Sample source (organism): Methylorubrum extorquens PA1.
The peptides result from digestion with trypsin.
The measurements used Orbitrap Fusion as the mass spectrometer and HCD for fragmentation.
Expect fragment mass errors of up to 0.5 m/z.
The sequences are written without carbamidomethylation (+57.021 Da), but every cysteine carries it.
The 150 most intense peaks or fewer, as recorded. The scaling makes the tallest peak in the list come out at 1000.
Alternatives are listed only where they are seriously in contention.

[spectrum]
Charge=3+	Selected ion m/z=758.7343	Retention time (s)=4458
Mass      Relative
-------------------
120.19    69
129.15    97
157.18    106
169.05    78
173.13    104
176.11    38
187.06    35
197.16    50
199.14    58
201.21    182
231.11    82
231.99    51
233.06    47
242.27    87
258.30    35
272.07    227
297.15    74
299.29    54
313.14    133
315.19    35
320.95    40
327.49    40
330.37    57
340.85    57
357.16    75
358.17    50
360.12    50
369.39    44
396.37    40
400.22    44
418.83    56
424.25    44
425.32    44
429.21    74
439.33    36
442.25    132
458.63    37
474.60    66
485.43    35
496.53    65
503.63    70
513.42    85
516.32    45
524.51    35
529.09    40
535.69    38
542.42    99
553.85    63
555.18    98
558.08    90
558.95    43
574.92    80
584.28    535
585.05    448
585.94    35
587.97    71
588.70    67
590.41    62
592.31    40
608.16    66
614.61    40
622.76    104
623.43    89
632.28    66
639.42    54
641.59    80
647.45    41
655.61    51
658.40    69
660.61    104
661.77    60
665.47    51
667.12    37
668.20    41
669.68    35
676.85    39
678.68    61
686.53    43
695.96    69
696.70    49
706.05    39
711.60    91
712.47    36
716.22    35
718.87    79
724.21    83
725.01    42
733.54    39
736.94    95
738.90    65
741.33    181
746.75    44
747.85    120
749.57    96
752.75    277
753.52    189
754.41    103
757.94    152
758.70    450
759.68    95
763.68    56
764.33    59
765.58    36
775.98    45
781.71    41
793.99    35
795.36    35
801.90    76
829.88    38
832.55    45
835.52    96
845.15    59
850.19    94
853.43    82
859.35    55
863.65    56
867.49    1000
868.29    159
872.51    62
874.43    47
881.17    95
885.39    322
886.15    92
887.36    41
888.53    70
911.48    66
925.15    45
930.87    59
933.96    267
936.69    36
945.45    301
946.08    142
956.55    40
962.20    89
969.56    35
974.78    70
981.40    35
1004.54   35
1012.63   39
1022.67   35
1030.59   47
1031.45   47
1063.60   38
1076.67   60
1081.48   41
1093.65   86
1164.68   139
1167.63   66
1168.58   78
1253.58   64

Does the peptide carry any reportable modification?
No reportable modification.

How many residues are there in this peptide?
The peptide is 23 residues long.

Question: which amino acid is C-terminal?
R (arginine).

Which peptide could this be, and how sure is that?
AEAIGVPMDLIAAHGAVSEPVAR 0.99

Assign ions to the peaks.
- y17²⁺, 867.49
- y9, 885.39
- y19²⁺, 945.45
- prec-H2O³⁺, 752.75
- b3, 272.07
- b2, 201.21
- a8, 741.33
- y12, 1164.68
- y4 or b5, 442.25
- y1-H2O, 157.18
- a2 or y3²⁺, 173.13
- y11, 1093.65
- b15²⁺, 724.21
- y6, 658.40
- y10, 1022.67

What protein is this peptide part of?
Damage-inducible protein CinA (BK022_02195, A0A1S1P9S6), residues 63 to 85.

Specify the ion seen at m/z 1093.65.
Assignment for m/z 1093.65: y11, i.e. the last 11 residues (AHGAVSEPVAR), charge 1+.

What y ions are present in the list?
y6, y9, y10, y11, y12, y17 and y19.

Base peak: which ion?
m/z 867.49: y17²⁺, the last 17 residues (PMDLIAAHGAVSEPVAR), charge 2+.